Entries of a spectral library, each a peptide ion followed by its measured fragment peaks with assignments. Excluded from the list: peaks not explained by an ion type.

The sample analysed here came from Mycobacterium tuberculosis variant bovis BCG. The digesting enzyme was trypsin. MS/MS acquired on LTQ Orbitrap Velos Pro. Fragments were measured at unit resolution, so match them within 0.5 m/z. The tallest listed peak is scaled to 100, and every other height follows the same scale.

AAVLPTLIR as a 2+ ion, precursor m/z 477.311
242.11 23 b3+
288.24 1 y2+
300.32 4 y5++
327.20 13 a4+
355.19 34 b4+
406.21 9 y7++
468.48 3 precursor-H2O++
599.40 100 y5+
600.38 14 y5+ M+1
712.47 26 y6+
713.50 5 y6+ M+1
811.57 11 y7+
812.50 3 y7+ M+1
Assignment confidence: 99%

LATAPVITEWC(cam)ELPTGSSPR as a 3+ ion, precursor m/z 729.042
351.20 10 y7++
503.25 7 y5+
604.26 5 y6+
645.22 7 y11++
648.37 13 b7-H2O+
649.44 6 b7-H2O+ M+1
666.39 16 b7+
667.39 7 b7+ M+1
683.35 7 y7-H2O+
701.28 100 y7+
702.32 24 y7+ M+1
709.66 8 y12++
743.10 7 b13++
760.46 22 y13++
814.40 5 y8+
816.87 7 y14++
906.07 11 y16-H2O++
914.19 6 b17++
915.12 26 y16++
943.51 5 y9+
992.09 8 y18-H2O++
1000.79 6 y18++
1371.60 11 b12+
1372.62 7 b12+ M+1
1484.68 7 b13+
Assignment confidence: 99%